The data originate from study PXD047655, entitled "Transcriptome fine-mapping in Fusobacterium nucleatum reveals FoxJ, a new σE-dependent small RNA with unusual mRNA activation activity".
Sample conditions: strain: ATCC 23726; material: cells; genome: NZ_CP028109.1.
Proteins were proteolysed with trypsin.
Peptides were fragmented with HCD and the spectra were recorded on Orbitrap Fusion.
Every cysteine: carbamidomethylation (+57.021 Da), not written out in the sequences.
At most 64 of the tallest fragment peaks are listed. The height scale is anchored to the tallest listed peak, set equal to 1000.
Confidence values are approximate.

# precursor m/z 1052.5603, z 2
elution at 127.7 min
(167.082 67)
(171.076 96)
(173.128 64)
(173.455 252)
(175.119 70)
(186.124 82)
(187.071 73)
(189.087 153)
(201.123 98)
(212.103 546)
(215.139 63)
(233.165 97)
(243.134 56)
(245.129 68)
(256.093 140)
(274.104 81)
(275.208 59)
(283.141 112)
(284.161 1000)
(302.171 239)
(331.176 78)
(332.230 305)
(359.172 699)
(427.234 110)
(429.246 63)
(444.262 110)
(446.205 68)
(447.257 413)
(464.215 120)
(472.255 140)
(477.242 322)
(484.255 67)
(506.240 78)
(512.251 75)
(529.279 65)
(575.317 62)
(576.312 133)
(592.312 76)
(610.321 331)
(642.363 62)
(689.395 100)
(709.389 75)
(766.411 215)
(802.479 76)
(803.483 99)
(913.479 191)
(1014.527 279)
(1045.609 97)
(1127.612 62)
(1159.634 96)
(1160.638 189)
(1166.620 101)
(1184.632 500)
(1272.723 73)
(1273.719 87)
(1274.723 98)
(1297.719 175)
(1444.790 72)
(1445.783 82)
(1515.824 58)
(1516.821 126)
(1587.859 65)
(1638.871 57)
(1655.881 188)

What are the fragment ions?
b2-H2O: 171.076
GK internal: 186.124
b2: 189.087
PN internal: 212.103
TI internal: 215.139
FP internal: 245.129
y2: 275.208
b3-H2O: 284.161
b3: 302.171
y3: 332.230
FPN internal: 359.172
y4-H2O: 429.246
y4: 447.257
YN[Deamidated]GK internal: 464.215
IFPN internal: 472.255
FPNF internal: 506.240
PNFIG internal: 529.279
y5: 610.321
PNFIGL internal: 642.363
y6: 709.389
y7: 766.411
y8: 913.479
y9: 1014.527
y10: 1127.612
y11-H2O: 1166.620
y11: 1184.632
y12: 1297.719
y13: 1444.790
y13 iso1: 1445.783
y15: 1655.881

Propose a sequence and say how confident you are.
#1 STIFPNFIGLTFGVYN[Deamidated]GKK: 99%

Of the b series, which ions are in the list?
b2 and b3.

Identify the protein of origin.
Small ribosomal subunit protein uS19 (rpsS, Q8RIF9), residues 39 to 57.

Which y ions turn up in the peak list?
y2, y3, y4, y5, y6, y7, y8, y9, y10, y11, y12, y13 and y15.